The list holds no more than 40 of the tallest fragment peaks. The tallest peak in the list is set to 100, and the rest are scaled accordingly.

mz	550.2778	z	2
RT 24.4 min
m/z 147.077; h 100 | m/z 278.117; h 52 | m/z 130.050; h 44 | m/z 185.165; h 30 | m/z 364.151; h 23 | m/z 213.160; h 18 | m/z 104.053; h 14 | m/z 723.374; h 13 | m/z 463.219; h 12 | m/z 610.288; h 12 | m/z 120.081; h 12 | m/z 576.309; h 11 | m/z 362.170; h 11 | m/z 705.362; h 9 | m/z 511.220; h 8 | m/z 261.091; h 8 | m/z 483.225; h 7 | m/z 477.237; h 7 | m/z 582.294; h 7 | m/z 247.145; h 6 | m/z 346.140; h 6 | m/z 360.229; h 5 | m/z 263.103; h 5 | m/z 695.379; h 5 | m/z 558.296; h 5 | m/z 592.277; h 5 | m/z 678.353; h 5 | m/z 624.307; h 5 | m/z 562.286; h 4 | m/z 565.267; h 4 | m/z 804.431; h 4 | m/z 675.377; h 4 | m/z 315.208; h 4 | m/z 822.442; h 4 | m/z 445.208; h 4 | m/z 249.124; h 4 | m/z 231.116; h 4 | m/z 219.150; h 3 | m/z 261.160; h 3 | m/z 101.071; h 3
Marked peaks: y1 +Q = 147.08; y2 +M = 278.12; b2 +VL = 213.16; b3 +F = 360.23; b5 +TD = 576.31; b6 +F = 723.37; b7 +V = 822.44; y1-NH3 = 130.05; y2-NH3 = 261.09; b5-H2O = 558.30; b6-H2O = 705.36; b7-H2O = 804.43; a2 = 185.17; a6 = 695.38; internal FV-CO = 219.15; internal VM = 231.12; internal FV = 247.15; internal FT = 249.12; internal LF = 261.16; internal DF = 263.10; internal FTD-H2O = 346.14; internal DFV = 362.17; internal FTD = 364.15; internal TDFV = 463.22; internal LFTD = 477.24; internal FTDF = 511.22; Q immonium = 101.07; M immonium = 104.05; F immonium = 120.08
Candidate: VLFTDFVMQ, 99%
Formula: C52H78N10O14S | Matched intensity: 88% | Backbone bonds with an ion: 6 of 8 | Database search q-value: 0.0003 | Organism: Vibrio cholerae

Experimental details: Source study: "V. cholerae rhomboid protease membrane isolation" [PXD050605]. Species: Vibrio cholerae O1 biovar El Tor str. N16961. Membrane fractions of Vibrio cholerae wild type, a glpG deletion mutant and an rssP insertion mutant were compared by label-free proteomics. The aim was to find proteins that need the rhomboid proteases GlpG or RssP for membrane localization. Sample conditions: strain: N16961; material: membrane fraction; fraction: gel band 10. Enzyme used for proteolysis: trypsin. The instrument used was Orbitrap Fusion Lumos.